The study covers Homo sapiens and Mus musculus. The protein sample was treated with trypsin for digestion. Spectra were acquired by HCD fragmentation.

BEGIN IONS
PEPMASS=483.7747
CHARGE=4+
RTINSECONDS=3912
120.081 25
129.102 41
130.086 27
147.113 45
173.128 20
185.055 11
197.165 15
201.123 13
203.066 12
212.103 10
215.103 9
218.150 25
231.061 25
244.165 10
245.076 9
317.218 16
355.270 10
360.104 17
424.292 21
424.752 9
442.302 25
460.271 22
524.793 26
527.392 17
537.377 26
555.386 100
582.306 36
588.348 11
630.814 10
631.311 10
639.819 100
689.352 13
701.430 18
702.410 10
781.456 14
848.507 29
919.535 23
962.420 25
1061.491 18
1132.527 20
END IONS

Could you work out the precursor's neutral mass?
From (m/z − 1.00728) × 4 we get 1931.070 Da.

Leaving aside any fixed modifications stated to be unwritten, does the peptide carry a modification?
The answer is no.

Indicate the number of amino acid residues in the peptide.
17 residues long.

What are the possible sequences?
KLLSLVDDEAFIRDVAK
P(correct): 99%
Other possibilities: -

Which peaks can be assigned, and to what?
y11++ (639.819); b5 (555.386); y1 (147.113); y1-H2O (129.102); y10++ (582.306); y1-NH3 (130.086); y9++ (524.793); b5-H2O (537.377); y2 (218.150); Imm-F (120.081); b4 (442.302); internal-DD (231.061); y8 (919.535); y8++ (460.271); b4-H2O (424.292); y6 (701.430); a5 (527.392); internal-DDE (360.104); y3 (317.218); y12++ (689.352); y2-NH3 (201.123); internal-DD-CO (203.066); y5 (588.348); b3 (355.270); y11-NH3++ (631.311); y11-H2O++ (630.814); y7++ (424.752); internal-DE (245.076); internal-VD (215.103)

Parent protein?
Glycogen phosphorylase, brain form (Pygb, Q8CI94, Mus musculus), residues 521 to 537.

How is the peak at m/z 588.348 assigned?
m/z 588.348, ion y5, the last 5 residues (RDVAK), charge 1+.

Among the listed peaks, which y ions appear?
y1, y2, y3, y5, y6, y7, y8, y9, y10, y11 and y12.

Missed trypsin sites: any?
The missed-cleavage count is 2, with no cut after K1 and R13.